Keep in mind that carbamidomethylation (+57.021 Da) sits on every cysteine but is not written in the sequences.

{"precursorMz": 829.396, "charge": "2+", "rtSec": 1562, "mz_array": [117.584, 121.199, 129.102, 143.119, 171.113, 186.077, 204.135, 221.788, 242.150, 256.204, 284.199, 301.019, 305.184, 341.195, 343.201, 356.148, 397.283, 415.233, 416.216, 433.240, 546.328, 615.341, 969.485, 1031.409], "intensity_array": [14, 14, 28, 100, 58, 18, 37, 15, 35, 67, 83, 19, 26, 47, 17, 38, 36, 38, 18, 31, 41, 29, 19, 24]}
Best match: AVATSGSDHGMGFVHGK, 0.90
PTMs: none | Intensity explained: 40% | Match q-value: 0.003 | Measured neutral mass: 1656.777 Da | Stretches of unproven order: A1-V2, S5-D8, H9-V14, G16-K17
Identified fragments: y2 +GK at 204.135, y3 +H at 341.195, y9 at 969.485, b2 +AV at 171.113, b3 +A at 242.150, b4 +T at 343.201, y1-H2O at 129.102, a2 at 143.119

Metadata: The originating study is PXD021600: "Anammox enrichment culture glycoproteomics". Species in the dataset: Candidatus Kuenenia stuttgartensis and Candidatus Brocadia sapporoensis. Sample details: material: enrichment culture biomass. Peptides were generated by digestion with trypsin. Spectra were recorded on Q Exactive using HCD fragmentation.